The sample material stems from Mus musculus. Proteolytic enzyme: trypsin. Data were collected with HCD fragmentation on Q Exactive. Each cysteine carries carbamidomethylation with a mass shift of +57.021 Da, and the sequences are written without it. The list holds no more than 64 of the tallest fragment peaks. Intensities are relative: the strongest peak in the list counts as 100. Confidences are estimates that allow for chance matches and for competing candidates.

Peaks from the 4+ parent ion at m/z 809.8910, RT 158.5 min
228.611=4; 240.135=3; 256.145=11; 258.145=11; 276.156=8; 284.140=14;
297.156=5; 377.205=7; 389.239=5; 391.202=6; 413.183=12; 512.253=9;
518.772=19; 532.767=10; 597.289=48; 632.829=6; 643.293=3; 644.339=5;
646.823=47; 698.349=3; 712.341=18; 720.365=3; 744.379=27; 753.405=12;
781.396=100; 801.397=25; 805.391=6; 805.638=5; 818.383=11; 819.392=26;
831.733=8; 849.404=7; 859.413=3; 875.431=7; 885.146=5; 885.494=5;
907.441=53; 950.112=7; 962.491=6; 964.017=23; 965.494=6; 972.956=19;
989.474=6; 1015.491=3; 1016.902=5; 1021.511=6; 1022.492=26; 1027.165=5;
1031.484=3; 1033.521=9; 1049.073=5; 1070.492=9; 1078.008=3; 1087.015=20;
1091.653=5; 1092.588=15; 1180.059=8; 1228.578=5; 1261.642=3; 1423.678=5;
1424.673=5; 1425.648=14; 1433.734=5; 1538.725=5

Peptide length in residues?
It contains 26 residues.

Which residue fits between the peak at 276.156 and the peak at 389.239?
Measured gap 113.083 versus residue mass 113.084: a match to leucine or isoleucine (L/I).

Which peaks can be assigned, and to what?
y2 +EK	276.16
y3 +I	389.24
y6 +PEE	744.38
y7 +D	859.41
y12++	801.40
y14++ +PD	907.44
y15++ +M	972.96
y16++ +V	1022.49
y17++ +E	1087.02
y18++ +W	1180.06
y19++ +P	1228.58
y19+++	819.39
b6	644.34
b7 +H	781.40
b7++	391.20
b9++ +PW	532.77
b10++ +E	597.29
b11++ +V	646.82
b12 +M	1423.68
b12++	712.34
b14++ +PD	818.38
b20+++	831.73
b23++ +PEE	1424.67
b23+++	950.11
y2-H2O	258.15
y17-H2O++	1078.01
a7	753.41
precursor-H2O++++	805.39
precursor-NH3++++	805.64
internal PW-CO	256.15
internal PW	284.14
internal PWE	413.18
internal PWEV	512.25
internal PWEVM	643.29

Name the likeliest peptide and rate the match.
GTISREHPWEVMPDLYFYRDPEEIEK
Confidence: 99%
Also possible: n/a